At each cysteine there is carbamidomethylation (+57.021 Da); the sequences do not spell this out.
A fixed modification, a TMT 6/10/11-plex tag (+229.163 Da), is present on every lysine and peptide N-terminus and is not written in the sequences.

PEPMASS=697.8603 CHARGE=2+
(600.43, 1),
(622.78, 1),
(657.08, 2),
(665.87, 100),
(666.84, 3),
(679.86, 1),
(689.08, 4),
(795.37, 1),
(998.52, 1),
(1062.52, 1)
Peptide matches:
1) LQESVM[+15.9949]EASR | 60%
2) other | 40%
Explained peaks:
* 1062.52 = b7
* 689.08 = parent-H2O^2

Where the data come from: Taxonomy: Homo sapiens. Experimental condition: fraction: 17. Digestion enzyme: trypsin. MS/MS on Orbitrap Fusion Lumos, fragmentation by CID. Fragments were measured at unit resolution, so match them within 0.5 m/z.